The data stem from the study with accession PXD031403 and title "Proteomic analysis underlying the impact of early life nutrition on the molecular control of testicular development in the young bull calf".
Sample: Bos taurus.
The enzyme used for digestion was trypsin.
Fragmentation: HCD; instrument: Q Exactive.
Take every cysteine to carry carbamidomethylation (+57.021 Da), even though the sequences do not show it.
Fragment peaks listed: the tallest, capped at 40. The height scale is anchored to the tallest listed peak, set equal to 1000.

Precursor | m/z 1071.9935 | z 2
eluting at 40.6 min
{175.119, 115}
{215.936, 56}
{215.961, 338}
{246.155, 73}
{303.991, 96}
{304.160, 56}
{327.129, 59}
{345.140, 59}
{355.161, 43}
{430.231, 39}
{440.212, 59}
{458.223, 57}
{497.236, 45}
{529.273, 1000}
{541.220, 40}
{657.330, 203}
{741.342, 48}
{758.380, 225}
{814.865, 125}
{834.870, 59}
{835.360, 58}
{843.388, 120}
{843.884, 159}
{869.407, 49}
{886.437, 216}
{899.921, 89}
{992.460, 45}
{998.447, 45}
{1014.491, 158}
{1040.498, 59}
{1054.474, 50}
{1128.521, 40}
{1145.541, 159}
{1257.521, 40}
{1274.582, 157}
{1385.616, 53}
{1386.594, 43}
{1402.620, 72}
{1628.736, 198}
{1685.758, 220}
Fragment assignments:
| m/z | ion |
|---|---|
| 175.119 | y1 |
| 304.160 | y2 |
| 327.129 | b4-H2O |
| 345.140 | b4 |
| 355.161 | int. PEQ |
| 430.231 | a5 |
| 440.212 | b5-H2O |
| 458.223 | b5 |
| 497.236 | b6-H2O |
| 529.273 | y4 |
| 657.330 | y5 |
| 741.342 | b8 |
| 758.380 | y6 |
| 814.865 | y13(2+) |
| 834.870 | y14-NH3(2+) |
| 843.388 | y14(2+) |
| 843.884 | y14(2+)+i |
| 869.407 | b9 |
| 886.437 | y7 |
| 899.921 | y15(2+) |
| 998.447 | b10 |
| 1014.491 | y8 |
| 1128.521 | y9-NH3 |
| 1145.541 | y9 |
| 1274.582 | y10 |
| 1385.616 | b13 |
| 1402.620 | y11 |
| 1628.736 | y13 |
| 1685.758 | y14 |
Plausible peptides:
  ADGTLGPEQEMQQTQPQER - very strong, 99%
PTMs: none | Calculated mass: 2141.9648 Da | Precursor error: +3.6 ppm | Explained intensity: 81% | Organism: Bos taurus | Neutral mass: 2141.972 Da | Residues whose order the peaks leave open: A1-T4, P7-E8, P16-Q17